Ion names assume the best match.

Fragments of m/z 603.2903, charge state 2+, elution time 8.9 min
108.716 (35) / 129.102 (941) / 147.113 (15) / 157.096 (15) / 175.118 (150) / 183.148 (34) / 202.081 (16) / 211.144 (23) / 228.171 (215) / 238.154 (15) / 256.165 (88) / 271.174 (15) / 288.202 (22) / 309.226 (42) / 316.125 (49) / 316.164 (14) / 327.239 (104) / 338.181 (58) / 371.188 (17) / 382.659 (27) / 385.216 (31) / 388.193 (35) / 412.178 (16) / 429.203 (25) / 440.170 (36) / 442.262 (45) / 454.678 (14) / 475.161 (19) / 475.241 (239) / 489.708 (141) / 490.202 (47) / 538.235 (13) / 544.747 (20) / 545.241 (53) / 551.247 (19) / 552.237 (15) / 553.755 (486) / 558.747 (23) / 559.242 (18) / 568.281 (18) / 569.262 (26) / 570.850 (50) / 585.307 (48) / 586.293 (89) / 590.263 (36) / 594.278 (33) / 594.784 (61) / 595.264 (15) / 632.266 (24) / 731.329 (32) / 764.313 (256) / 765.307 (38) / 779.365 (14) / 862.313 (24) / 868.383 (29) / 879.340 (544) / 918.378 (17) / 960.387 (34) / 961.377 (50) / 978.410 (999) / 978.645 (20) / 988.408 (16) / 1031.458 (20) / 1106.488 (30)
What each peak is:
y1: 175.118
y2: 338.181
y3: 475.241
y4: 590.263
y5: 764.313
y5 2+: 382.659
y6: 879.340
y6 2+: 440.170
y7: 978.410
y7 2+: 489.708
y8: 1106.488
y8 2+: 553.755
b2: 228.171
b3: 327.239
b4: 442.262
b6: 731.329
b7: 868.383
b8: 1031.458
y6-NH3: 862.313
y7-H2O: 960.387
y7-NH3: 961.377
y8-H2O 2+: 544.747
y8-NH3 2+: 545.241
b2-NH3: 211.144
b3-H2O: 309.226
p-H2O 2+: 594.278
p-NH3 2+: 594.784
Hits:
1) VKVDC(+71.04)DHYR, probability 90%
PTMs: propionamide on C5
Formula: C51H80N16O16S
Mass error: +0.1 ppm
Intensity explained: 66%
Stretches of unproven order: none

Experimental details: Taxonomy: Akkermansia muciniphila ATCC BAA-835. Experimental condition: strain: MucT (ATCC BAA-835); material: cells; medium: basal medium; treatment: vehicle control; time: 21 h. Peptides were generated by digestion with trypsin. MS instrument: Orbitrap Exploris 480 | fragmentation: HCD.